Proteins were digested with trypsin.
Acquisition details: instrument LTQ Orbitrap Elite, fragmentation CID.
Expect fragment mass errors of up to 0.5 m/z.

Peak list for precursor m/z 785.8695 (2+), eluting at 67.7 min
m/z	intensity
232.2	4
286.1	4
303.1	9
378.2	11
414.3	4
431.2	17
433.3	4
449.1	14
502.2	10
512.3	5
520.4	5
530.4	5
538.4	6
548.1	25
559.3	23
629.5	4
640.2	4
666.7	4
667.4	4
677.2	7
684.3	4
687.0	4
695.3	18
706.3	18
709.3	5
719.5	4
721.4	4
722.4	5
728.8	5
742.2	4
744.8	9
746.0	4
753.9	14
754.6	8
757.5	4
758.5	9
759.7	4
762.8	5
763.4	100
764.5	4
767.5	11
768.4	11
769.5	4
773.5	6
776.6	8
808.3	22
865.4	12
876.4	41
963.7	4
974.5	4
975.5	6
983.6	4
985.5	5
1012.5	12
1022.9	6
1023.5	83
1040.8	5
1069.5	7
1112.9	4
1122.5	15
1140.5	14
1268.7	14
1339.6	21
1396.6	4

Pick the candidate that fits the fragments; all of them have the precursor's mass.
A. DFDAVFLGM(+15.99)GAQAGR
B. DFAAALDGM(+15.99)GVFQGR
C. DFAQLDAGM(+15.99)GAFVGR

Answer: A

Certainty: 0.99
Peak labels: 763.4 is y8; 1023.5 is y10; 876.4 is y9; 548.1 is b5; 559.3 is y6; 808.3 is b7; 1339.6 is b13; 695.3 is b6; 706.3 is y7; 431.2 is y4; 1122.5 is y11 or b11-H2O; 1268.7 is b12; 449.1 is b4; 1140.5 is b11; 1012.5 is b9; 865.4 is b8; 378.2 is b3; 502.2 is y5; 303.1 is y3; 1069.5 is b10; 677.2 is b6-H2O; 512.3 is y10^2+; 667.4 is a6; 1396.6 is b14; 232.2 is y2; 764.5 is y8 isotope; 286.1 is y3-NH3